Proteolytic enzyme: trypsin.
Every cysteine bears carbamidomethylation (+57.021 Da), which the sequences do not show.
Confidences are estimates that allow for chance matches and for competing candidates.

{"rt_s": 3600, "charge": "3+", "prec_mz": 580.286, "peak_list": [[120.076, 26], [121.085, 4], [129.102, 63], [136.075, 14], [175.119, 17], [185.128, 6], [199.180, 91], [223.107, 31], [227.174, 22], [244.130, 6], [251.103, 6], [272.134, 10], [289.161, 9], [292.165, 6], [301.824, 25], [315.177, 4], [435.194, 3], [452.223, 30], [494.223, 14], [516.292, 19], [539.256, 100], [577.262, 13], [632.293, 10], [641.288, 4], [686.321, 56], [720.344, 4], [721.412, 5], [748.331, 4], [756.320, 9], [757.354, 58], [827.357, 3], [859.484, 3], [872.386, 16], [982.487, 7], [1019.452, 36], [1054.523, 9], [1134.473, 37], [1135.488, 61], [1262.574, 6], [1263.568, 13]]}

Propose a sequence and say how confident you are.
LLSYKDFDAFSYNR
Confidence in the match: confident

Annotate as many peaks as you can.
imm. Y = 136.075; y1 = 175.119; a2 = 199.180; internal-SY-CO = 223.107; b2 = 227.174; internal-KD = 244.130; internal-SY = 251.103; y2-NH3 = 272.134; y2 = 289.161; internal-YK = 292.165; y3-NH3 = 435.194; y3 = 452.223; internal-SYKD = 494.223; y4 = 539.256; y5 = 686.321; y12-NH3++ = 748.331; y6 = 757.354; y7 = 872.386; b8 = 982.487; y8 = 1019.452; y9 = 1134.473; y10 = 1262.574